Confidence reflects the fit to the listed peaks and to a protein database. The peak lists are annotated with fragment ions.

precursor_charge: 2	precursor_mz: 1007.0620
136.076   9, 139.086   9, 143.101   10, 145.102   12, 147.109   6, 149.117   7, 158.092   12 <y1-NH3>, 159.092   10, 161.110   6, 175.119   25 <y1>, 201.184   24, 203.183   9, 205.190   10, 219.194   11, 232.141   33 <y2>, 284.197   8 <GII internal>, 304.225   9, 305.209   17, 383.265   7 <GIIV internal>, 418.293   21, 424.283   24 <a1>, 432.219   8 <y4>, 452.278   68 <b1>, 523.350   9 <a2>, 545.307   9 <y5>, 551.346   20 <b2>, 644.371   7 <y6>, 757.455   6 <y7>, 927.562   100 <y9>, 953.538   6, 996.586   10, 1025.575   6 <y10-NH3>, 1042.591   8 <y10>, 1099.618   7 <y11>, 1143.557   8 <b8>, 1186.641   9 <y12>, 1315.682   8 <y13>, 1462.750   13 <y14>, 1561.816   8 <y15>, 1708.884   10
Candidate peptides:
- [iTRAQ8plex]-FVFESGN[Deamidated]GIIVLAEGR - secure
Modified residues: an iTRAQ 8-plex tag on the N-terminus and deamidation on N7
Precursor error: +10.4 ppm
Backbone bonds with an ion: 14 of 15
Protein match: Adenosylhomocysteinase (PHATRDRAFT_18319, B7FT14)
Position in protein: 374-389
Protein's organism: Phaeodactylum tricornutum
Observed mass: 2012.109 Da
Residues whose order the peaks leave open: A13-E14

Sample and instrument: The sample material stems from Phaeodactylum tricornutum. Sample conditions: material: cells. Proteolytic enzyme: trypsin. What were the spectra measured on? LTQ Orbitrap Velos.